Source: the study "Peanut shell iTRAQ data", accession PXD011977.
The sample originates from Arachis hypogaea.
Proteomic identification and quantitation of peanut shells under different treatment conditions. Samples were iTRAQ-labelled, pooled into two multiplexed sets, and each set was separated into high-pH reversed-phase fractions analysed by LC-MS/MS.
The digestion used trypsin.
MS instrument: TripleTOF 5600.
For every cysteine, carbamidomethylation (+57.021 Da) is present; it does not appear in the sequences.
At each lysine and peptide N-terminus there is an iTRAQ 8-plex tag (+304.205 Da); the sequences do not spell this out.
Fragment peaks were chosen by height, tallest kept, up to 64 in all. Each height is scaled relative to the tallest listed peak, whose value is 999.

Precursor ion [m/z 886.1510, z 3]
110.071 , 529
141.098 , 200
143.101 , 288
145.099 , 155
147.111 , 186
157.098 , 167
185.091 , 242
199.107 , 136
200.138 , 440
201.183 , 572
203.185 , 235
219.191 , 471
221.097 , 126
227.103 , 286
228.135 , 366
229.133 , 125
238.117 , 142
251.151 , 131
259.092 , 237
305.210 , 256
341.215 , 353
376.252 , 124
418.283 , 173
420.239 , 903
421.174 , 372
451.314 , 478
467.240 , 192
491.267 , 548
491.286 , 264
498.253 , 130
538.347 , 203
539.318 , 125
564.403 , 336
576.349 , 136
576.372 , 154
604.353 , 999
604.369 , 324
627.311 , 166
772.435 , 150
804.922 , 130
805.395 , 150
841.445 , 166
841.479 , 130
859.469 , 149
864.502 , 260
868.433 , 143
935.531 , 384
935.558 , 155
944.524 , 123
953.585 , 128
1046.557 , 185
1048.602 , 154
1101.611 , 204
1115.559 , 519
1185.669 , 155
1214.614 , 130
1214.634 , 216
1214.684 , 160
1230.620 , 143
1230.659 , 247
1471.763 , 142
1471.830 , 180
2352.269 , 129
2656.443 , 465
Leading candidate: DALPASLEELQHLAGGADIK
Probability: 99%
Monoisotopic mass: 2655.4693 Da | Intensity explained: 39% | Measured neutral mass: 2655.431 Da | Stretches of unproven order: P4-A5, L7-E8, L10-Q11, G15-D18
Peak assignments:
110.071	imm(H)
305.210	cleaved tag
420.239	b1
451.314	y1
491.286	b2
498.253	internal PASLE
564.403	y2
576.372	a3
604.353	b3
772.435	b5
804.922	b12++
841.479	b6-H2O
859.469	b6
864.502	y6
935.558	y7
1048.602	y8
1101.611	b8
1185.669	y9
1230.659	b9
1471.763	b11
2656.443	parent